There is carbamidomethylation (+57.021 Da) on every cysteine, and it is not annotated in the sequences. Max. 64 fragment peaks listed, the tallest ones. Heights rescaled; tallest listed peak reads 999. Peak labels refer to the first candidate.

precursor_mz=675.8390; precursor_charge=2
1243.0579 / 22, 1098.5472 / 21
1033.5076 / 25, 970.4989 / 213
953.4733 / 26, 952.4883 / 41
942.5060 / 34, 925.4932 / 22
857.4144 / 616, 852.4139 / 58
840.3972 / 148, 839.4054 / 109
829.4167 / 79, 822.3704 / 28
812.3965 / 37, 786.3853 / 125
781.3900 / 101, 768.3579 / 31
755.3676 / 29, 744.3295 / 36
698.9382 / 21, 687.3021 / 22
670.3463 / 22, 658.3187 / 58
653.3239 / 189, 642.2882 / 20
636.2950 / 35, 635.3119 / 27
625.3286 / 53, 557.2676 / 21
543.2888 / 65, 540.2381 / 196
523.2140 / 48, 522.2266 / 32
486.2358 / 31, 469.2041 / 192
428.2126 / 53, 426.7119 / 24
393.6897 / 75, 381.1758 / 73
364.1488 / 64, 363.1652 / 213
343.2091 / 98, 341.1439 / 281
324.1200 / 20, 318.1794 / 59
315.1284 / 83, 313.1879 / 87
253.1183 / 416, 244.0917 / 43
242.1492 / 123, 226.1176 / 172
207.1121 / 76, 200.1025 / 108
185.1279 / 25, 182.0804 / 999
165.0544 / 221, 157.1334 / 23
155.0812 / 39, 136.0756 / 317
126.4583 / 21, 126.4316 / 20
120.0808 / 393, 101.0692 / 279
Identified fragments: 182.0804 [y1 +Y] | 253.1183 [y2 +A] | 381.1758 [y3 +Q] | 1033.5076 [y9] | 318.1794 [b3 +LGF] | 543.2888 [b5 +PQ] | 658.3187 [b6 +D] | 786.3853 [b7 +Q] | 857.4144 [b8 +A] | 970.4989 [b9 +I] | 1098.5472 [b10 +Q] | 363.1652 [y3-H2O] | 364.1488 [y3-NH3] | 768.3579 [b7-H2O] | 839.4054 [b8-H2O] | 840.3972 [b8-NH3] | 952.4883 [b9-H2O] | 953.4733 [b9-NH3] | 829.4167 [a8] | 942.5060 [a9] | 157.1334 [int. AI-CO] | 185.1279 [int. AI] | 200.1025 [int. QA] | 226.1176 [int. PQ] | 242.1492 [int. IQ] | 244.0917 [int. QD] | 313.1879 [int. QAI] | 315.1284 [int. DQA] | 341.1439 [int. PQD] | 428.2126 [int. DQAI] | 469.2041 [int. PQDQ] | 540.2381 [int. PQDQA] | 653.3239 [int. PQDQAI] | 101.0692 [imm. Q] | 120.0808 [imm. F] | 136.0756 [imm. Y]
Peptide call: LGFPQDQAIQAY
Estimated confidence: 0.99
PTMs: none
Chemical formula: C62H91N15O19
Calculated mass: 1349.6616 Da
Mass error: +1.4 ppm
Explained intensity: 83%
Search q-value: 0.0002
Species: Sordaria macrospora
Peptide ends: one end was not made by the enzyme

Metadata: Origin (species): Sordaria macrospora. Sample conditions: strain: R19027 (wild type); genotype: wild type; genome: PRJNA391581; material: mycelium; time: 7 days; medium: BMM liquid medium; method: trypsin digestion, pH 8. Proteolytic enzyme: trypsin.